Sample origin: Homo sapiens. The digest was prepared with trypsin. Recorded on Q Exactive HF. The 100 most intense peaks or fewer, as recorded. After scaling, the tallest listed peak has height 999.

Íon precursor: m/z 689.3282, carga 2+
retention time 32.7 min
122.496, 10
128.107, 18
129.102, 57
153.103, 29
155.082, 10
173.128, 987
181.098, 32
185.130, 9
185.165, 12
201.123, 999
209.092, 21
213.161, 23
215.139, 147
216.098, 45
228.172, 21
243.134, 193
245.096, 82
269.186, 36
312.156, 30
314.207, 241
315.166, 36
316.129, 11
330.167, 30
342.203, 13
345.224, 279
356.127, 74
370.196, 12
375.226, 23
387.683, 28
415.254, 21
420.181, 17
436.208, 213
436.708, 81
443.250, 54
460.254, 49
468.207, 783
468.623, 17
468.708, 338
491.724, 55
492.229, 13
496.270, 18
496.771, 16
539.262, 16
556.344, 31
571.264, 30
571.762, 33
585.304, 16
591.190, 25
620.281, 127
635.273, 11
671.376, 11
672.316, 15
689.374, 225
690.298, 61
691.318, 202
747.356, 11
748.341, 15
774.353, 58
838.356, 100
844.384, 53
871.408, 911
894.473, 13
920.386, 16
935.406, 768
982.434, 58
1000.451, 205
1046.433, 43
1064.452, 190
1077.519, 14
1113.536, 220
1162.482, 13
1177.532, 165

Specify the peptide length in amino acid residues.
Peptide length = 12 residues.

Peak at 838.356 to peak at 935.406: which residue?
A gap of 97.050 fits proline (P), residue mass 97.053.

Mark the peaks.
y3+ +GLR (345.224); y4+ +D (460.254); y5+ +C(+57.02) (620.281); y6+ +A (691.318); y7+ +M(+15.99) (838.356); y8+ +P (935.406); y8++ (468.207); y9+ +E (1064.452); y10+ +I (1177.532); b2+ +TV (201.123); b3+ +I (314.207); b4+ +E (443.250); y7-CH4SO+ (774.353); y8-CH4SO+ (871.408); y8-CH4SO++ (436.208); y9-CH4SO+ (1000.451); y9-H2O+ (1046.433); y10-CH4SO+ (1113.536); a2+ (173.128); a4+ (415.254); internal-VI-CO (185.165); internal-VI (213.161); internal-IE-CO (215.139); internal-IE (243.134); internal-PM(+15.99) (245.096); internal-PM(+15.99)A (316.129); internal-VIE (342.203); internal-PM(+15.99)AC(+57.02)D (591.190); y8-CH4SO++ M+1 (436.708); y8++ M+1 (468.708)

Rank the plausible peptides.
- TVIEPM(+15.99)AC(+57.02)DGLR (prob. 99%)